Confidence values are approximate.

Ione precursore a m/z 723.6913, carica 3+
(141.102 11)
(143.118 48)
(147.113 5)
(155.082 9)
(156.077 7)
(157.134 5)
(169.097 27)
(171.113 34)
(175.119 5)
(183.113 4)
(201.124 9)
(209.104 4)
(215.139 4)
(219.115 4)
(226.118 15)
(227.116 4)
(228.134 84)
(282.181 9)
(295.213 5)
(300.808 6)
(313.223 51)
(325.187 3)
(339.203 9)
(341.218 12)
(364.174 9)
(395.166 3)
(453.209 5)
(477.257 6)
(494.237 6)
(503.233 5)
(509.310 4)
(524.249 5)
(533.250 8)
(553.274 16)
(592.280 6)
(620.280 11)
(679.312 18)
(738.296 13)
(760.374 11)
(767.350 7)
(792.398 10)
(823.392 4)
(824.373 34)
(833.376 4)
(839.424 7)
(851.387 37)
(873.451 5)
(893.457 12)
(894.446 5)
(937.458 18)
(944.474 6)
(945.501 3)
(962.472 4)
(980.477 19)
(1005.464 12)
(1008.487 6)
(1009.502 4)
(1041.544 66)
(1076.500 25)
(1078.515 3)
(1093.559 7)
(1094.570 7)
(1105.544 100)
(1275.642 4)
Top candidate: AADHVEDLPGALSTLSDLHAH (almost certain)
Modifications: none
Theoretical neutral mass: 2168.0498 Da
Bond coverage: 15 of 20
Precursor neutral mass: 2168.052 Da
Order not fixed by the main ion series: A1-H4, E6-D7, P9-G10
Peak labels:
156.08 → y1
209.10 → y2-H2O
226.12 → int(PGA)
227.12 → y2
339.20 → int(LPGA)
364.17 → y3
395.17 → b4
453.21 → int(SDLH)
477.26 → y4
494.24 → b5
503.23 → b10^2
592.28 → y5
679.31 → y6
738.30 → b7
792.40 → y7
823.39 → a8
833.38 → b8-H2O
851.39 → b8
893.46 → y8
894.45 → b18-H2O^2
962.47 → y9-H2O
980.48 → y9
1005.46 → b10
1076.50 → b11
1093.56 → y10
1094.57 → y10 iso1

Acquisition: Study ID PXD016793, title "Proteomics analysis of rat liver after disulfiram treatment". Species of origin: Rattus norvegicus. Recorded for this sample: strain: Sprague-Dawley; material: liver; treatment: none (standard diet alone); dose: 0 mg/kg body weight; medium: standard diet; time: 12 weeks. The enzyme used for digestion was trypsin. The measurements used Q Exactive as the mass spectrometer and HCD for fragmentation.